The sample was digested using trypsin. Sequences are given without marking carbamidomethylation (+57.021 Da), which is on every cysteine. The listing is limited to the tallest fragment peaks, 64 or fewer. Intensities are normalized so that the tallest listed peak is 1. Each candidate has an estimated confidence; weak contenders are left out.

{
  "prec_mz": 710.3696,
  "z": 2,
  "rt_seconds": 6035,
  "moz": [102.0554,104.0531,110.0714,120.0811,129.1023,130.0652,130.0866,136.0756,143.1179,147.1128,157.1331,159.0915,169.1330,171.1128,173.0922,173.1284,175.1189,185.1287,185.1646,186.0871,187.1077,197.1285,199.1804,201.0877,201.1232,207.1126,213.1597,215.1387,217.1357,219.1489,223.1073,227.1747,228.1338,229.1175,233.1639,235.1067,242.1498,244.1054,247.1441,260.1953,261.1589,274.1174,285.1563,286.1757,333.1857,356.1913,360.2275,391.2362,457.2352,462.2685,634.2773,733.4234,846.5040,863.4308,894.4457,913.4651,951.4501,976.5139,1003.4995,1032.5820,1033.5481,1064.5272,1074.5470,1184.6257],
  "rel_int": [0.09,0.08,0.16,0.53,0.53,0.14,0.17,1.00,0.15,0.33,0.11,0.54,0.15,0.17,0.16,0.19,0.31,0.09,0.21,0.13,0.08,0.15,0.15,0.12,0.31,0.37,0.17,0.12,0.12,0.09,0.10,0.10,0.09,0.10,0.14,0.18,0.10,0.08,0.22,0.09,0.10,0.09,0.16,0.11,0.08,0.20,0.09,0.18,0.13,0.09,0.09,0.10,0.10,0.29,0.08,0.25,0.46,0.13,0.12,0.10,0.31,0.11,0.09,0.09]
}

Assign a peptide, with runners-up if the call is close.
ISWGLSQCDILK
Match confidence: 0.99

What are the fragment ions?
- y1 +K, 147.1128
- y2 +L, 260.1953
- y7, 863.4308
- y8 +L, 976.5139
- b2 +IS, 201.1232
- y1-18, 129.1023
- y1-17, 130.0866
- a2, 173.1284
- immonium W, 159.0915

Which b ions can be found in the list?
b2.

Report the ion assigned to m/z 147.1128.
m/z 147.1128, ion y1, the last residue (K), charge 1+.

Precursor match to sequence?
From the calculated m/z, 710.3687, an error of +1.3 ppm follows.

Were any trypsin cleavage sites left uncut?
Missed cleavages: none.